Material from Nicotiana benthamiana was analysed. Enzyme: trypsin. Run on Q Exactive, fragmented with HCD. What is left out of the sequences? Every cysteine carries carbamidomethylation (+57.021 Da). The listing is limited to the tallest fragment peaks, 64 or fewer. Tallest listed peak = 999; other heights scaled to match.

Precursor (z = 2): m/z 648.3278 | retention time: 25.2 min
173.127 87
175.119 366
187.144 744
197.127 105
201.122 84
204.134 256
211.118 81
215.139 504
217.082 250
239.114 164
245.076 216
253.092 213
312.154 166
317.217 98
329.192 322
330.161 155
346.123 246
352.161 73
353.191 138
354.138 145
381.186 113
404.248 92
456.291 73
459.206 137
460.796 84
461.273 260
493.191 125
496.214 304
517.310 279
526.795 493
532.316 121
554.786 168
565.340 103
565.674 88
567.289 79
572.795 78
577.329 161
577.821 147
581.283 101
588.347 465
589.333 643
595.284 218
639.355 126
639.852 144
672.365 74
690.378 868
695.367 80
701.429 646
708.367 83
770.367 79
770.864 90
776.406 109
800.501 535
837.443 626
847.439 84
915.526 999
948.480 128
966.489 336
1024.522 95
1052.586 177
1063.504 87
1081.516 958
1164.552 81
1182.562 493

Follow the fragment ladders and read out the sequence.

Precursor m/z 648.3278 at 2+ works out to 1294.641 Da neutral mass.

The y-ion series, read from the C-terminus, with a start of 19.018 (water plus a proton):
y2 204.134: +185.116 = maybe G + K; order not shown
y3 317.217: +113.083 = L/I
y4 404.248: +87.031 = S
y5 461.273: +57.025 = G
y6 532.316: +71.043 = A
y7 589.333: +57.017 = G
y8 690.378: +101.045 = T
y9 837.443: +147.065 = F
y10 966.489: +129.046 = E
y11 1081.516: +115.027 = D
y12 1182.562: +101.046 = T
Gap from the last y ion to MH+: 113.09 = L/I

b series, reading in from the N-terminus, initial value a proton (1.007):
b2 215.139: +214.132 = maybe L/I + T; order not shown
b3 330.161: +115.022 = D
b4 459.206: +129.045 = E

These singly charged ions give only part of the sequence: LTDEFTGAGSL(185.116 Da). Read L as L or I.

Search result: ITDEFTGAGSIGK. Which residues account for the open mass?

Gap 185.116 -> GK (185.116)
Whole peptide: calculated 1294.640 Da, measured 1294.641.

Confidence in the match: near certain, 99%
Fragment assignments: y2 (204.134), y3 (317.217), y4 (404.248), y5 (461.273), y6 (532.316), y7 (589.333), y8 (690.378), y9 (837.443), y10 (966.489), y11 (1081.516), y12 (1182.562), b2 (215.139), b3 (330.161), b4 (459.206), y8-H2O (672.365), y10-H2O (948.480), y11-H2O (1063.504), y12-H2O (1164.552), b2-H2O (197.127), b3-H2O (312.154), a2 (187.144), internal SI-CO (173.127), internal SI (201.122), internal TD (217.082), internal DE (245.076), internal TDE (346.123), internal TDEF (493.191)